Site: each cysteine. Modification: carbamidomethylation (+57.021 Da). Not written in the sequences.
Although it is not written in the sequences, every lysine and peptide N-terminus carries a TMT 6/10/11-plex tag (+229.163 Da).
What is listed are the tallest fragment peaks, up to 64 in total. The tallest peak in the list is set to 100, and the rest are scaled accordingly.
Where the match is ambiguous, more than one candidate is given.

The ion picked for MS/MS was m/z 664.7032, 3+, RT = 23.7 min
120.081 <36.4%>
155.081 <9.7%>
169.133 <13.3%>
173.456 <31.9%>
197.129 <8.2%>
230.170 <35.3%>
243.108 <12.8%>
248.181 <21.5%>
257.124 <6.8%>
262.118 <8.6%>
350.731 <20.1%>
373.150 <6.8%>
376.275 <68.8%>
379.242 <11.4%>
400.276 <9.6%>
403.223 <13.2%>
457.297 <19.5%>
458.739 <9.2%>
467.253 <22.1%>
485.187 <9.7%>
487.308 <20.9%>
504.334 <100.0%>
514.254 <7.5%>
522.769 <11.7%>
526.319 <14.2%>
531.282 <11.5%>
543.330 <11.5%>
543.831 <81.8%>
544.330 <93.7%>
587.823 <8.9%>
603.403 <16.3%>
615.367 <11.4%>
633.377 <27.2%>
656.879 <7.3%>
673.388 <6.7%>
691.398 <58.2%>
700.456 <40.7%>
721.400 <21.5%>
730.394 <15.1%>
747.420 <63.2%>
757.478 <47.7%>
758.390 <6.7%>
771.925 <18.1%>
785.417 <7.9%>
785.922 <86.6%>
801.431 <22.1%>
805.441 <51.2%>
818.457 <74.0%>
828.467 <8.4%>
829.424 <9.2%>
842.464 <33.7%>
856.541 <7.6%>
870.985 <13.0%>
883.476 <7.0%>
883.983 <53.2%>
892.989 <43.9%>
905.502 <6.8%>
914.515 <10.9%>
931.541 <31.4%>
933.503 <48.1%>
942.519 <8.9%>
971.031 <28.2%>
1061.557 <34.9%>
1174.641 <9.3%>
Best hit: GLGSFNQQLANEQK - very high, 99%
Error: +1.8 ppm
Backbone bonds with an ion: 12 of 13
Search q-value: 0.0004
Source protein: RIB43A-like with coiled-coils protein 1 (RIBC1, Q8N443)
Protein positions: 338-351
Protein's organism: Homo sapiens
Measured neutral mass: 1991.088 Da
Explained peaks:
376.275,y1
504.334,y2
633.377,y3
747.420,y4
818.457,y5
931.541,y6
400.276,b2
457.297,b3
544.330,b4
691.398,b5
805.441,b6
933.503,b7
1061.557,b8
1174.641,b9
487.308,y2-NH3
615.367,y3-H2O
730.394,y4-NH3
801.431,y5-NH3
914.515,y6-NH3
526.319,b4-H2O
673.388,b5-H2O
905.502,a7
243.108,internal NQ
257.124,internal QQ
262.118,internal FN
120.081,imm F
230.170,intact tag

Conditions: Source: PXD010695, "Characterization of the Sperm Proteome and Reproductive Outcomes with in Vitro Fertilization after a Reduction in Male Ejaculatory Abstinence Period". The sample is from Homo sapiens. Sample conditions: material: sperm from semen; clinical group: normal. enzyme=trypsin. Instrument: Orbitrap Fusion (fragmentation by HCD).